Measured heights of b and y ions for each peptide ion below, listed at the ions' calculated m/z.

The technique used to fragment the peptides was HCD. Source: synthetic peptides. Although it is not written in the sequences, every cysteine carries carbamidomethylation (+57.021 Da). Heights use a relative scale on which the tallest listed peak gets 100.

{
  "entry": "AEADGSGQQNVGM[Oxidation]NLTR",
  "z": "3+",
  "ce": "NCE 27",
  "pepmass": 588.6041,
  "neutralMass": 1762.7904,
  "mz": [175.119, 201.087, 272.124, 276.167, 354.179, 387.151, 389.251, 444.173, 503.294, 531.205, 588.793, 650.329, 689.331, 707.350, 746.844, 782.363, 806.419, 844.343, 920.462, 958.386, 1048.520, 1057.454],
  "y": [13, 78, 15, 5, 4, 5, 5, 5, 11, 8, 29, 8, 20, 100, 6, 19, 19, 7, 21, 17, 7, 5],
  "label": ["y1", "b2", "b3", "y2", "y6++", "b4", "y3", "b5", "y4", "b6", "y10++", "y5", "y13++", "y6", "y14++", "y15++", "y7", "b9", "y8", "b10", "y9", "b11"]
}

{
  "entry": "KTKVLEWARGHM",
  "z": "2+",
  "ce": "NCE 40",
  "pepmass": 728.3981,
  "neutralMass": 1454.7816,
  "mz": [230.150, 287.117, 344.139, 358.245, 500.240, 570.397, 571.277, 699.440, 757.356, 886.399, 999.483, 1098.551, 1226.646, 1327.694],
  "y": [68, 43, 36, 7, 21, 4, 21, 4, 64, 57, 100, 54, 18, 14],
  "label": ["b2", "y2", "y3", "b3", "y4", "b5", "y5", "b6", "y6", "y7", "y8", "y9", "y10", "y11"]
}

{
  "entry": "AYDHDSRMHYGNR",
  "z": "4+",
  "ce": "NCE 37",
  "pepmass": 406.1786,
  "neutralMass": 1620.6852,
  "mz": [175.119, 235.108, 289.162, 323.656, 340.831, 346.183, 389.177, 423.180, 424.860, 426.177, 463.202, 467.227, 509.247, 510.743, 568.257, 602.221, 636.786, 646.306, 694.300, 777.346],
  "y": [38, 3, 6, 12, 6, 64, 3, 2, 36, 9, 5, 6, 72, 100, 76, 3, 18, 23, 2, 13],
  "label": ["y1", "b2", "y2", "y5++", "y8+++", "y3", "y6++", "b7++", "y10+++", "b10+++", "y11+++", "y7++", "y4", "y8++", "y9++", "b5", "y10++", "y5", "y11++", "y6"]
}

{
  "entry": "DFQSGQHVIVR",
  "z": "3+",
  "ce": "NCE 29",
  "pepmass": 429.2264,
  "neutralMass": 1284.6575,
  "mz": [175.119, 263.103, 274.187, 312.203, 376.232, 387.271, 391.161, 404.743, 448.259, 486.340, 512.288, 623.399, 751.457, 808.479, 895.511],
  "y": [47, 20, 29, 53, 3, 78, 5, 29, 100, 75, 10, 58, 5, 17, 8],
  "label": ["y1", "b2", "y2", "y5++", "y6++", "y3", "b3", "y7++", "y8++", "y4", "y9++", "y5", "y6", "y7", "y8"]
}

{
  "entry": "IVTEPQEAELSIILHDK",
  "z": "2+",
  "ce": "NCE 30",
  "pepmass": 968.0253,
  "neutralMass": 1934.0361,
  "mz": [147.113, 213.160, 262.140, 314.207, 399.199, 443.250, 512.283, 625.367, 746.904, 825.483, 861.949, 868.441, 938.567, 1067.609, 1138.647, 1267.689, 1395.748, 1492.801],
  "y": [6, 42, 9, 21, 27, 8, 21, 22, 100, 23, 2, 6, 17, 16, 26, 27, 3, 71],
  "label": ["y1", "b2", "y2", "b3", "y3", "b4", "y4", "y5", "y13++", "y7", "y15++", "b8", "y8", "y9", "y10", "y11", "y12", "y13"]
}

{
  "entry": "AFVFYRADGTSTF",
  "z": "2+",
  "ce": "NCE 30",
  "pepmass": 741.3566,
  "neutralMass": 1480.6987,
  "mz": [166.086, 219.113, 267.134, 318.181, 354.166, 784.414, 854.400, 855.451, 970.478, 1017.464, 1027.500, 1128.547, 1164.532, 1215.579, 1263.600, 1316.627],
  "y": [38, 100, 46, 36, 7, 11, 19, 8, 21, 31, 7, 25, 60, 25, 32, 10],
  "label": ["y1", "b2", "y2", "b3", "y3", "b6", "y8", "b7", "b8", "y9", "b9", "b10", "y10", "b11", "y11", "b12"]
}

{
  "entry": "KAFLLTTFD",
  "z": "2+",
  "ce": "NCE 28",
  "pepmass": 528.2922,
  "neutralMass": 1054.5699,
  "mz": [134.045, 200.139, 281.113, 347.208, 382.161, 460.292, 483.209, 573.376, 596.293, 674.424, 775.471, 922.540],
  "y": [38, 4, 100, 6, 15, 20, 25, 59, 9, 28, 96, 35],
  "label": ["y1", "b2", "y2", "b3", "y3", "b4", "y4", "b5", "y5", "b6", "b7", "b8"]
}

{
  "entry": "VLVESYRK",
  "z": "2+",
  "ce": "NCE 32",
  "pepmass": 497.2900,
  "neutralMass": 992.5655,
  "mz": [147.113, 213.160, 303.214, 312.228, 341.680, 391.214, 447.756, 466.277, 553.309, 682.352, 781.420, 894.504],
  "y": [2, 65, 1, 5, 4, 30, 24, 4, 30, 62, 100, 14],
  "label": ["y1", "b2", "y2", "b3", "y5++", "y6++", "y7++", "y3", "y4", "y5", "y6", "y7"]
}

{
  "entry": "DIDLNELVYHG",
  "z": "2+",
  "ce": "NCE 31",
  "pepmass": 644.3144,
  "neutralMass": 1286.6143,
  "mz": [213.098, 229.118, 344.145, 376.162, 457.229, 475.230, 571.272, 588.314, 700.315, 717.357, 813.399, 831.400, 944.484, 1059.510],
  "y": [61, 74, 100, 62, 9, 34, 5, 29, 5, 24, 3, 61, 23, 70],
  "label": ["y2", "b2", "b3", "y3", "b4", "y4", "b5", "y5", "b6", "y6", "b7", "y7", "y8", "y9"]
}

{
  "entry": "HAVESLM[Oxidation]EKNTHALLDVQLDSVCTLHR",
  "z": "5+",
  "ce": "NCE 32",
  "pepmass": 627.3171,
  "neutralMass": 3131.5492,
  "mz": [175.119, 209.103, 308.172, 312.178, 343.674, 393.208, 425.262, 436.724, 437.214, 465.222, 488.902, 494.237, 524.246, 526.310, 526.596, 550.779, 564.291, 602.633, 614.809, 626.328, 628.801, 635.656, 637.330, 664.343, 678.342, 686.340, 697.330, 721.856, 732.849, 754.379, 778.398, 783.737, 784.366, 785.409, 789.391, 834.941, 845.933, 870.444, 872.441, 903.446, 938.989, 952.980, 987.468, 1017.010, 1100.552, 1327.679],
  "y": [31, 36, 7, 22, 15, 6, 17, 11, 9, 22, 27, 9, 11, 33, 15, 9, 8, 100, 6, 12, 10, 23, 11, 10, 35, 95, 10, 10, 16, 12, 14, 4, 4, 19, 11, 9, 5, 4, 33, 23, 5, 11, 31, 9, 17, 4],
  "label": ["y1", "b2", "b3", "y2", "y5++", "y6++", "y3", "y7++", "b4", "b12+++", "b13+++", "y8++", "b5", "y4", "b14+++", "y9++", "b15+++", "b16+++", "y10++", "y16+++", "b11++", "b17+++", "b6", "y11++", "b18+++", "y5", "b12++", "y12++", "b13++", "b20+++", "y13++", "y20+++", "b7", "y6", "b14++", "y14++", "b15++", "y22+++", "y7", "b16++", "y16++", "b17++", "y8", "b18++", "y9", "y11"]
}

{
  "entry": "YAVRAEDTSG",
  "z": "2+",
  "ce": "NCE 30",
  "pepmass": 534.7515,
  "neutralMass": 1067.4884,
  "mz": [163.071, 235.108, 264.119, 345.682, 403.196, 453.719, 490.277, 561.314, 690.357, 735.327, 805.384, 834.395, 905.432, 906.432],
  "y": [92, 49, 9, 3, 18, 19, 11, 4, 25, 13, 94, 36, 20, 100],
  "label": ["y2", "b2", "y3", "b6++", "b7++", "b8++", "b4", "b5", "b6", "y7", "b7", "y8", "y9", "b8"]
}

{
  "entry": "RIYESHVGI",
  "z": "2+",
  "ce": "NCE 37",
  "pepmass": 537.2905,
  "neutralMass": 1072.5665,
  "mz": [132.102, 189.123, 270.192, 393.698, 433.256, 443.233, 471.743, 562.298, 649.330, 786.389],
  "y": [6, 12, 2, 42, 3, 5, 4, 24, 100, 47],
  "label": ["y1", "y2", "b2", "b6++", "b3", "b7++", "b8++", "b4", "b5", "b6"]
}

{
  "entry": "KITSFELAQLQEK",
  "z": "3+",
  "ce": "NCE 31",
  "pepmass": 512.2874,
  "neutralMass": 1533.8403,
  "mz": [147.113, 242.186, 259.153, 276.155, 323.182, 343.234, 353.692, 358.701, 404.214, 410.234, 415.243, 430.266, 445.753, 509.782, 517.298, 577.334, 630.353, 645.357, 706.377, 716.394, 819.461, 829.478, 890.498, 958.520, 1018.557],
  "y": [10, 3, 3, 15, 4, 6, 6, 6, 20, 3, 4, 13, 2, 4, 58, 34, 1, 60, 100, 83, 36, 23, 7, 2, 5],
  "label": ["y1", "b2", "y4++", "y2", "y5++", "b3", "b6++", "y6++", "y3", "b7++", "y7++", "b4", "b8++", "b9++", "y4", "b5", "b11++", "y5", "b6", "y6", "b7", "y7", "b8", "y8", "b9"]
}